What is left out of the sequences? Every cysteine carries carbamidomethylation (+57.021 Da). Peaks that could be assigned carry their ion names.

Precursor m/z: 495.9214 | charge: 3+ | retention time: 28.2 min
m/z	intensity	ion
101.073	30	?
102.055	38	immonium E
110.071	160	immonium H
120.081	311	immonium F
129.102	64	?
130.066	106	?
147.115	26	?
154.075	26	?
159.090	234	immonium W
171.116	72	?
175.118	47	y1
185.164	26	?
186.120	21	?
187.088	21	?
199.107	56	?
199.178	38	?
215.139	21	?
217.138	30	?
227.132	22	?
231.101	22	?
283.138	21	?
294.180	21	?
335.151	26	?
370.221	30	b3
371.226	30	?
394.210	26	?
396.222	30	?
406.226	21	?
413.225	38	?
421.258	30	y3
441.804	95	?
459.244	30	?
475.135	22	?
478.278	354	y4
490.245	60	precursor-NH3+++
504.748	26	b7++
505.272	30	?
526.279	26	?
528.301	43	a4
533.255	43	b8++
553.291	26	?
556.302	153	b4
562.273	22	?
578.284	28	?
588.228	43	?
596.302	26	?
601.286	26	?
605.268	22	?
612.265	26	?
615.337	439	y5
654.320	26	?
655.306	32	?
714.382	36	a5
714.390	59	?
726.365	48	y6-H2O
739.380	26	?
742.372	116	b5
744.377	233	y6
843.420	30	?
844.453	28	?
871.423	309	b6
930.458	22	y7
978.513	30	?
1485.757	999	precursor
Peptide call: RVNWWEHGFVR - 0.99
Elemental formula: C70H96N22O15 | Explained intensity: 72% | Backbone bonds with an ion: 7 of 10 | From protein: 21.7 kDa class VI heat shock protein (E5676_scaffold68G00120, A0A5D3C0M7) | Order not fixed by the main ion series: R1-N3, F9-V10

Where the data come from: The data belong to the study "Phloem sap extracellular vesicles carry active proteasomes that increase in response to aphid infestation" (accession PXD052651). Sample from Cucumis melo var. momordica. Conditions of this sample: material: phloem sap extracellular vesicles. Digestion protease: trypsin. Analysis was carried out on TripleTOF 5600.